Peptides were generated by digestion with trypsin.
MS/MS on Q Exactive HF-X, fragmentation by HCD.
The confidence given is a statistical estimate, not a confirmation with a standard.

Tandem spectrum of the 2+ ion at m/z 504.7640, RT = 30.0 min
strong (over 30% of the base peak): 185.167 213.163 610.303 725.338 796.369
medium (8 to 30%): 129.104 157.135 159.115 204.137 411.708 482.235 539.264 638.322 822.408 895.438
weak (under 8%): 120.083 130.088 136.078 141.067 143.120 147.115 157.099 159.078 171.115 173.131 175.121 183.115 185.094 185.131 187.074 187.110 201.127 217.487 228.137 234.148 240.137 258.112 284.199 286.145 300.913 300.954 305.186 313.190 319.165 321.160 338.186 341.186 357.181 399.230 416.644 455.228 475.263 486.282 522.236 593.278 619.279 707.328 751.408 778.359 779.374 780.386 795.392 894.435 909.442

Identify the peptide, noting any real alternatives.
LVADAGGSYR
Probability correct: 0.99

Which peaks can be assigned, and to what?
[(796.369, "y8"), (185.167, "a2"), (610.303, "y6"), (213.163, "b2"), (539.264, "y5"), (895.438, "y9"), (175.121, "y1"), (187.074, "internal AD"), (284.199, "b3"), (171.115, "internal VA"), (136.078, "imm(Y)"), (258.112, "internal ADA"), (778.359, "y8-H2O"), (286.145, "internal VAD"), (159.078, "internal AD-CO"), (399.230, "b4"), (522.236, "y5-NH3"), (321.160, "y2-NH3"), (357.181, "internal VADA"), (593.278, "y6-NH3"), (143.120, "internal VA-CO"), (338.186, "y2")]

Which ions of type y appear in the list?
y1, y2, y5, y6, y8 and y9.

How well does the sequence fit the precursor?
The calculated m/z comes out at 504.7591, for an error of +9.7 ppm.

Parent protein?
Gluconate:H+ symporter (KII88_07020, A0AB35FZY7, Leuconostoc gelidum), residues 76 to 85; number of other genes with the same peptide: 2.